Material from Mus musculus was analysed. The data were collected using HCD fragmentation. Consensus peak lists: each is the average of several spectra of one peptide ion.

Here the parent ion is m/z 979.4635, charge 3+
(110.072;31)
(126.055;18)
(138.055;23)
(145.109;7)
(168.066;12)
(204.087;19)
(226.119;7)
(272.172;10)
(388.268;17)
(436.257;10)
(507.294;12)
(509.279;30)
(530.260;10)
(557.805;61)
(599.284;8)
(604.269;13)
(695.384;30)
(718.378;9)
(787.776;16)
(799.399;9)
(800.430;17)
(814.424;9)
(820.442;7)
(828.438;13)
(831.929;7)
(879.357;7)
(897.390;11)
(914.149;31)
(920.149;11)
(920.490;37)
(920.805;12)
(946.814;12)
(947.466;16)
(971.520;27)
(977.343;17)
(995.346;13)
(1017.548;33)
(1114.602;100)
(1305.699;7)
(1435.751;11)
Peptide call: [+144.1021]-RC[+57.0215]S[+79.9663]S[+79.9663]SLPPIQAPSHPPPQPPTQPR
Confidence in the match: 0.75
Runners-up: [+144.1021]-RC[+57.0215]S[+79.9663]SS[+79.9663]LPPIQAPSHPPPQPPTQPR 0.10; [+144.1021]-RC[+57.0215]SS[+79.9663]S[+79.9663]LPPIQAPSHPPPQPPTQPR 0.05
Protein's organism: Mus musculus
Peak annotations, assuming the first:
(110.072;31) Imm-H
(126.055;18) none
(138.055;23) none
(145.109;7) whole tag
(168.066;12) none
(204.087;19) none
(226.119;7) int PQ
(272.172;10) y2
(388.268;17) none
(436.257;10) int PPIQ
(507.294;12) int PPIQA
(509.279;30) y9²⁺
(530.260;10) b3-H3PO4
(557.805;61) y10²⁺
(599.284;8) none
(604.269;13) none
(695.384;30) y6
(718.378;9) y13²⁺
(787.776;16) none
(799.399;9) none
(800.430;17) none
(814.424;9) none
(820.442;7) none
(828.438;13) none
(831.929;7) none
(879.357;7) none
(897.390;11) none
(914.149;31) none
(920.149;11) none
(920.490;37) y8
(920.805;12) none
(946.814;12) precursor-H3PO4³⁺
(947.466;16) none
(971.520;27) y18²⁺
(977.343;17) b6-H2O
(995.346;13) b6
(1017.548;33) y9
(1114.602;100) y10
(1305.699;7) none
(1435.751;11) y13